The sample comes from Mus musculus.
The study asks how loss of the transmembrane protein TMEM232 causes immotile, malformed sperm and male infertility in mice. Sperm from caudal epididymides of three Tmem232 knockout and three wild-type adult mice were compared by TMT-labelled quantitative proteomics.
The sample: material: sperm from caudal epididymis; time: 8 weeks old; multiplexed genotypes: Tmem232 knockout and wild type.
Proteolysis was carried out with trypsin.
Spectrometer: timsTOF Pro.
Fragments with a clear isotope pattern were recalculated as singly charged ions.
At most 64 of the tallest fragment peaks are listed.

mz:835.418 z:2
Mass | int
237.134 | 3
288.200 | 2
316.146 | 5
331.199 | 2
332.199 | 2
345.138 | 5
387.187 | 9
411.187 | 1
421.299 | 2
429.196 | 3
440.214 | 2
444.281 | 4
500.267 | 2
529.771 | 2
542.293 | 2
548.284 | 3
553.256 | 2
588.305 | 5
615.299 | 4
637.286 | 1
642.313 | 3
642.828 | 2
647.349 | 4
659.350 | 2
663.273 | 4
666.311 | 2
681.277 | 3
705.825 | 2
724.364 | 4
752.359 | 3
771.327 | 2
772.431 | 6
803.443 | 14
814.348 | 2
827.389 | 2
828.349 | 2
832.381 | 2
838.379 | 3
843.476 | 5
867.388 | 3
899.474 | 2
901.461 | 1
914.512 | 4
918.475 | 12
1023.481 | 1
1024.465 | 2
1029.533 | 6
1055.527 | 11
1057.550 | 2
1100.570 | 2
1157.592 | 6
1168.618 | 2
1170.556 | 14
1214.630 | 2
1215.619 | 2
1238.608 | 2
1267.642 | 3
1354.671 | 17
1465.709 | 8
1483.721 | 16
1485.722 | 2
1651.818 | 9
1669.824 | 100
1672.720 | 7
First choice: SVEALDHDGVVEMIR
Conf.: confident, 99%
Matched intensity: 67% | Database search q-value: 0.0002 | Protein match: Na(+)/H(+) exchange regulatory cofactor NHE-RF3 (Pdzk1, Q9JIL4) | Observed mass: 1668.821 Da | Stretches of unproven order: S1-V2, G9-V10, E12-M13, I14-R15
Annotated peaks: y2 288.200 | b3 316.146 | b4 387.187 | int. EALD 429.196 | b5 500.267 | y4 548.284 | b6 615.299 | y11(2+) 642.313 | y5 647.349 | a7 724.364 | b7 752.359 | y7 803.443 | b8 867.388 | y8-NH3 901.461 | y8 918.475 | b10 1023.481 | y9 1055.527 | y10 1170.556 | y12 1354.671 | y13-H2O 1465.709 | y13 1483.721 | p 1669.824